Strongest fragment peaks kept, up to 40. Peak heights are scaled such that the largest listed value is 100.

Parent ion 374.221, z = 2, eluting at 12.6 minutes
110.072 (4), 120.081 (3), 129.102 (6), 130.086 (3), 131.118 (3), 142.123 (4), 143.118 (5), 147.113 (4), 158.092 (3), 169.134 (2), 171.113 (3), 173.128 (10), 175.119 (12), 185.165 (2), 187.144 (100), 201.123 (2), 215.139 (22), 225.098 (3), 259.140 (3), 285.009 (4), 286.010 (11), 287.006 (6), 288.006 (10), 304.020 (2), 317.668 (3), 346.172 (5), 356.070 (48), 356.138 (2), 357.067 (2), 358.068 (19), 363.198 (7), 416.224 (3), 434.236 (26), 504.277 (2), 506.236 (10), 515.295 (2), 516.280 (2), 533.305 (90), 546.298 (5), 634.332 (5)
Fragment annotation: 175.119 y1, 363.198 y3, 434.236 y4, 533.305 y5, 215.139 b2, 158.092 y1-NH3, 259.140 y2-NH3, 346.172 y3-NH3, 416.224 y4-H2O, 515.295 y5-H2O, 516.280 y5-NH3, 187.144 a2, 143.118 int(VA-CO), 171.113 int(VA)
Ranking: {"TIVASTR": 0.95}
Mods: none
Monoisotopic mass: 746.4287 Da
Explained intensity: 61%
Protein match: WD40/YVTN repeat-like-containing domain (A0A0F7SMG3)
Order not shown by the fragments: T1-I2, S5-T6

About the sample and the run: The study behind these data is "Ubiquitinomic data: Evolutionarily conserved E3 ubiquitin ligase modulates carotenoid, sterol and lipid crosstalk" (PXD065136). The sample was prepared from Phaffia rhodozyma. Experimental condition: strain: CBS 6938; genotype: wild type; material: cells; time: 12 h culture; extract: K-ε-GG ubiquitin remnant peptide enrichment. Digested with trypsin. Acquisition: HCD on Q Exactive HF-X.